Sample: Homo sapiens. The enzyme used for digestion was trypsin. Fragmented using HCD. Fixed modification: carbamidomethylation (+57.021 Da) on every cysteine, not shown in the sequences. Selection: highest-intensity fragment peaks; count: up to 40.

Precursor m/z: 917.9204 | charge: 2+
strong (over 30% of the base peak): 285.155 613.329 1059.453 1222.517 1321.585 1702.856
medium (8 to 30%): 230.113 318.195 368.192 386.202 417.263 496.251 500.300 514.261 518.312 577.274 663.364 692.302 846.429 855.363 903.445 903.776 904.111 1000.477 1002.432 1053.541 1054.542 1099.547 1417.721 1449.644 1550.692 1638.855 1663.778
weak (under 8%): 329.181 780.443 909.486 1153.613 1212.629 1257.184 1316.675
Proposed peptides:
1) (+43.01)-QITQVYGFYDECLR (confidence 99%)
PTMs: carbamylation on the N-terminus; Molecular formula: C81H119N21O26S; Calculated monoisotopic mass: 1833.8356 Da; Error: -5.1 ppm; Share of listed intensity explained: 66%; Backbone bonds with an ion: 10 of 13; Order not shown by the fragments: E11-R14
Identified fragments: 1222.517 = y9, 1059.453 = y8, 1321.585 = y10, 285.155 = b2, 613.329 = b5, 368.192 = b3-18, 855.363 = y6, 386.202 = b3, 514.261 = b4, 496.251 = b4-18, 1550.692 = y12, 1449.644 = y11, 1002.432 = y7, 577.274 = y4, 692.302 = y5, 230.113 = internal TQ, 1663.778 = y13, 329.181 = internal TQV